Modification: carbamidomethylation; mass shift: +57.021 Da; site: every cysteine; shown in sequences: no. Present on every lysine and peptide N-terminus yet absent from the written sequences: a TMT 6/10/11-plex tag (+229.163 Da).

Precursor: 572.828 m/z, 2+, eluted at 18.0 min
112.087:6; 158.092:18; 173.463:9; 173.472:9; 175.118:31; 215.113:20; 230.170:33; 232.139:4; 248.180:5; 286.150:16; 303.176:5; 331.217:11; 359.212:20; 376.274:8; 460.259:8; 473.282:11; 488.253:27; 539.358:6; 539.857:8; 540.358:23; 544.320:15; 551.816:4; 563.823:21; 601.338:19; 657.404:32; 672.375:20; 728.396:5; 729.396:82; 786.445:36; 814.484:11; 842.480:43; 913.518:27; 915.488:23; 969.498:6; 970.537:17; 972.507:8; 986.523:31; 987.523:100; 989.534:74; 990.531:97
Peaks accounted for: 729.396 = b5; 842.480 = b6; 786.445 = y8; 230.170 = tag ion; 657.404 = y7; 175.118 = y1; 488.253 = b2; 913.518 = b7; 563.823 = parent-18^2; 215.113 = y2-17; 359.212 = b1; 672.375 = b4; 601.338 = b3; 158.092 = y1-17; 970.537 = b8; 286.150 = y3-17; 544.320 = y6; 814.484 = a6; 473.282 = y5; 331.217 = a1; 460.259 = a2; 112.087 = immonium R-17; 303.176 = y3; 232.139 = y2
Putative peptide: EELAGLAGR (99%)
Modified residues: only the fixed ones
Calculated mass: 1143.6451 Da
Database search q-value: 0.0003
Protein's organism: Chaetomium thermophilum
Observed mass: 1143.641 Da
Order not fixed by the main ion series: none

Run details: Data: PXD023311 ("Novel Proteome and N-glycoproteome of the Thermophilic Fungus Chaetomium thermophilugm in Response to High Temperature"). Sample source (organism): Thermochaetoides thermophila. Proteins were proteolysed with trypsin. Tandem mass spectra were obtained on Q Exactive Plus by means of HCD fragmentation.